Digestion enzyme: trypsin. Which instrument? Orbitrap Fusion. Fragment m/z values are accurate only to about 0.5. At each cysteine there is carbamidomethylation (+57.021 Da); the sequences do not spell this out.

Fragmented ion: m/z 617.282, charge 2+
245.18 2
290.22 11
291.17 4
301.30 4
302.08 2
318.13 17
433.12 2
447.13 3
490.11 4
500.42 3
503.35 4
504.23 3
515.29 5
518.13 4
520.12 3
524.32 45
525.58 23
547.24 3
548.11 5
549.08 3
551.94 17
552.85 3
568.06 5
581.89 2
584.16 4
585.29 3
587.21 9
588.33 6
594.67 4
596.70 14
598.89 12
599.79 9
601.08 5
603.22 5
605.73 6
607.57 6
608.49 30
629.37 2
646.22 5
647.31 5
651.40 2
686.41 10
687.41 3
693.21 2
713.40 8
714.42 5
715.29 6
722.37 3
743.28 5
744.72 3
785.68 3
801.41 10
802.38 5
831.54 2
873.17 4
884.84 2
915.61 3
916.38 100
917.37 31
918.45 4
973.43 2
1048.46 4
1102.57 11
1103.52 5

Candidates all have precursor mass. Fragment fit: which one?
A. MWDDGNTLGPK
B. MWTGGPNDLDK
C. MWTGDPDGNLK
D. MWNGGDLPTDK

Option A: MWDDGNTLGPK. Matched ions (b and y): 11 for A, 6 for B, 4 for C and 5 for D.

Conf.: 99%
Peak labels: a2 (290.22); y3 (301.30); b2 (318.13); b3 (433.12); y5 (515.29); a4 (520.12); b4 (548.11); y10++ (551.94); b5-H2O (587.21); parent-H2O++ (608.49); y6 (629.37); y7 (686.41); y7 M+1 (687.41); y8 (801.41); y9 (916.38); y9 M+1 (917.37); b9-NH3 (973.43); y10 (1102.57); y10 M+1 (1103.52)